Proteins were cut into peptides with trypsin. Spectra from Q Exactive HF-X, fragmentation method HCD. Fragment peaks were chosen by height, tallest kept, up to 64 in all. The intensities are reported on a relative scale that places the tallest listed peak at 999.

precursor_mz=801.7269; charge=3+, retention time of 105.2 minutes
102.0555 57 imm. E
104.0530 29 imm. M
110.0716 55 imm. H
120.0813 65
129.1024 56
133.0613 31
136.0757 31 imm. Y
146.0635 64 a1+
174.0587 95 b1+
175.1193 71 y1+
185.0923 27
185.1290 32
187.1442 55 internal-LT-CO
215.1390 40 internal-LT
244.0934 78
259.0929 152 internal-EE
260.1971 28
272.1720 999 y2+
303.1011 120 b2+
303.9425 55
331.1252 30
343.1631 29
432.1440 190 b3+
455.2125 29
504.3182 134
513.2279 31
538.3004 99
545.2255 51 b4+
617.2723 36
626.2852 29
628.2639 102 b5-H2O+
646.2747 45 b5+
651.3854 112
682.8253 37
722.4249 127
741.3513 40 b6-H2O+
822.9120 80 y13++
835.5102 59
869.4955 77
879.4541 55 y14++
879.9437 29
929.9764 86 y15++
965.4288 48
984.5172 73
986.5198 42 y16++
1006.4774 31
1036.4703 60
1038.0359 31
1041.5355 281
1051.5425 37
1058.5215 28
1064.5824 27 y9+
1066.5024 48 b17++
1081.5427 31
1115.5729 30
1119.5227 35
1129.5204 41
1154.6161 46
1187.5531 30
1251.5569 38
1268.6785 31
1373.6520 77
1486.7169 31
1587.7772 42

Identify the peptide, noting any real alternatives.
[Acetyl]-MEELTIWEQHTATLYKDPR
Confidence: 99%
Other possibilities: nothing close
Probable second peptide in the scan: DQSPASHEIATNLGDFAISLYR/3 at m/z 802.40, with b2+ 244.0934; b3+ 331.1252; y4+ 538.3004; y5+ 651.3854; y6+ 722.4249; b9+ 965.4288; y8+ 984.5172; b10+ 1036.4703; y9+ 1041.5355; y10+ 1154.6161; b12+ 1251.5569